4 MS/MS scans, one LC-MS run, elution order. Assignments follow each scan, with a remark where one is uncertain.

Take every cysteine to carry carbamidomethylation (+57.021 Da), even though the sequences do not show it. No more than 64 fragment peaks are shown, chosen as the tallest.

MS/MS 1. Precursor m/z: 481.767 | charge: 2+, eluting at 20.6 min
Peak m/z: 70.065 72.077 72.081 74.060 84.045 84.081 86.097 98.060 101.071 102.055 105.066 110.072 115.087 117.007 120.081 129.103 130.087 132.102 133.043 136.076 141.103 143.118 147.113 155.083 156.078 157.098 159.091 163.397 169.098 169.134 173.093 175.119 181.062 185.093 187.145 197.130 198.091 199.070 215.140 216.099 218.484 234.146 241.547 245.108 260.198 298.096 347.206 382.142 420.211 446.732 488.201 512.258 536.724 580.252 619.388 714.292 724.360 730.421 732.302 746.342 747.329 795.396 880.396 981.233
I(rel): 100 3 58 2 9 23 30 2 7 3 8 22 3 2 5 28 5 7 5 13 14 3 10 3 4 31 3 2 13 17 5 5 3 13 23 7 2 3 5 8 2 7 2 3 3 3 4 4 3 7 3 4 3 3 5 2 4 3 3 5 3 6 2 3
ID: no peptide assigned

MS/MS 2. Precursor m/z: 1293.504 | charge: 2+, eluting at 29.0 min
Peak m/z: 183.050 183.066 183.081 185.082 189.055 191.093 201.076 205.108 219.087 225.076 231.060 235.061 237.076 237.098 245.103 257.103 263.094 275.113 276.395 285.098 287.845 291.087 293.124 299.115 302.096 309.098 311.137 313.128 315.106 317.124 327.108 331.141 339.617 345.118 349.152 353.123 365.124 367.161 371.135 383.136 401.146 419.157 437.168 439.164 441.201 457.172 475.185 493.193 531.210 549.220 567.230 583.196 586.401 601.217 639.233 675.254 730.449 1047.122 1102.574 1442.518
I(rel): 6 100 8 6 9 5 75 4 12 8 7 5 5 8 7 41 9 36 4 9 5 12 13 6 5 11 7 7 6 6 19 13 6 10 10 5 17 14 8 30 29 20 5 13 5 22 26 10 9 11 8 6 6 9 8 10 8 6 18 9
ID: none found

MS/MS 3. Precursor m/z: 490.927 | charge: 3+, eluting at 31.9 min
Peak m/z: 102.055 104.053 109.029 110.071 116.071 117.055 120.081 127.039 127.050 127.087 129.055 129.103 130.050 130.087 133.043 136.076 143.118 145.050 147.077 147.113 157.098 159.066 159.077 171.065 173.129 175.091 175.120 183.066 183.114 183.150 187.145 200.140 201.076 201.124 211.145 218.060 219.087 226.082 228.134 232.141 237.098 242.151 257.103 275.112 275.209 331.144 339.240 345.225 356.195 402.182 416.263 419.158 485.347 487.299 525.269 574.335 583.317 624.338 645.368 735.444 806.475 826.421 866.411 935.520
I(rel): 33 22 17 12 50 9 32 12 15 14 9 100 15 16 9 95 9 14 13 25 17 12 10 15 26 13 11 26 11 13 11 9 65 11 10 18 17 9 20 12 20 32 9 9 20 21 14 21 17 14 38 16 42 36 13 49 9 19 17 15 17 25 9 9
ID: none found

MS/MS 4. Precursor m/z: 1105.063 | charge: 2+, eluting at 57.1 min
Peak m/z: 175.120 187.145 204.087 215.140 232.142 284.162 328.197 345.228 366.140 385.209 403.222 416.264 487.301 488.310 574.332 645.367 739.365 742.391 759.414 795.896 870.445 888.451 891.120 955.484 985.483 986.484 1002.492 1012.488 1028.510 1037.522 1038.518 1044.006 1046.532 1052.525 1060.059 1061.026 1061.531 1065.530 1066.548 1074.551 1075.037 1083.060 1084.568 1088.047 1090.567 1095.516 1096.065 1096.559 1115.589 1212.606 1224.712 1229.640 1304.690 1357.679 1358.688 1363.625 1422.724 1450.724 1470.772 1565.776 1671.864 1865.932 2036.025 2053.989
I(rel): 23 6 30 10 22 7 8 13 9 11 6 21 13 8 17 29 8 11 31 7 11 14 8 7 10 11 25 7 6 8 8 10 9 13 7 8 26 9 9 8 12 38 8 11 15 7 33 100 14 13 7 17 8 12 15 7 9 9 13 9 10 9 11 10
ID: none found

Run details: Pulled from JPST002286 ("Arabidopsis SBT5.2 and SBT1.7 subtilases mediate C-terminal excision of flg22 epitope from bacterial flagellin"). The study sought Arabidopsis apoplastic proteases that cleave bacterial flagellin at the C-terminus of the flg22 epitope. Proteins secreted into submerged culture medium were separated by native two-dimensional electrophoresis, active gel pieces were found with a fluorescence-quenching substrate and identified by in-gel digestion proteomics. Flagellin digests made with medium from wild-type and subtilase mutant plants were compared, and the leaf apoplast proteome was compared with the submerged culture medium proteome. Sample conditions: organism: Arabidopsis thaliana; strain: Columbia; material: submerged culture medium; genotype: wild type; medium: B5 liquid medium with 1% sucrose; extract: Lys-C/trypsin digest. Protease: trypsin. Precursors were fragmented using HCD; instrument: Q Exactive.